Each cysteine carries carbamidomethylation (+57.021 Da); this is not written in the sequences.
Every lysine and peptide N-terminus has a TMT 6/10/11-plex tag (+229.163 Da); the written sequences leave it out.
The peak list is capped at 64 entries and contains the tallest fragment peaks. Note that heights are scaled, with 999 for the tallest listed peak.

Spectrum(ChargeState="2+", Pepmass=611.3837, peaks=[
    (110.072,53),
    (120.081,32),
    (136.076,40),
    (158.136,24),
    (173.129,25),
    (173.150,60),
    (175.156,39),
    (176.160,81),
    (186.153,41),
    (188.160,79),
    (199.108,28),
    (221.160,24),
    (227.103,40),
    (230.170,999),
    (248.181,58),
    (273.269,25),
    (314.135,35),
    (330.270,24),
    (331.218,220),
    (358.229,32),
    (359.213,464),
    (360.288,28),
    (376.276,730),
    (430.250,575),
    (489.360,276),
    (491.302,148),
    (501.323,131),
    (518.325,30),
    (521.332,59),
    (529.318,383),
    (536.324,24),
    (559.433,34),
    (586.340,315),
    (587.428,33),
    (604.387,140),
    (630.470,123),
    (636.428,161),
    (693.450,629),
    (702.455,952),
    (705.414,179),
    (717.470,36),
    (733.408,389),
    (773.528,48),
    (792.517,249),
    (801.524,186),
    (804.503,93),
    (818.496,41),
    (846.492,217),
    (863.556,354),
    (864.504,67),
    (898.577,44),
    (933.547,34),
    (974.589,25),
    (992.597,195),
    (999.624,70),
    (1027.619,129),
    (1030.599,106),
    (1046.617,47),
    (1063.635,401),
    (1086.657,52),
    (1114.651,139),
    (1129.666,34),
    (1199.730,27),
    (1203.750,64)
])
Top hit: EAVGFLK
Reliability: almost certain
Intensity explained: 61%; Backbone bonds with an ion: 6 of 6; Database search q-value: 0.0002; Protein match: Dihydrolipoyllysine-residue succinyltransferase component of 2-oxoglutarate dehydrogenase complex (odhB, Q99U75); Residues: 400-406; Species: Staphylococcus aureus; Measured neutral mass: 1220.753 Da; Stretches of unproven order: none
Peak labels: {"376.276": "y1", "489.360": "y2", "636.428": "y3", "693.450": "y4", "792.517": "y5", "863.556": "y6", "359.213": "b1", "430.250": "b2", "529.318": "b3", "586.340": "b4", "733.408": "b5", "846.492": "b6", "331.218": "a1", "501.323": "a3", "705.414": "a5", "818.496": "a6", "120.081": "Imm-F", "230.170": "whole tag"}

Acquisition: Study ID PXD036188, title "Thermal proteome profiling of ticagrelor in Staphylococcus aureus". Sample: Staphylococcus aureus. The sample: tmt mix: ticagrelor doses and temperatures (2D thermal proteome profiling). Proteins were digested with trypsin. The instrument in this experiment was Q Exactive.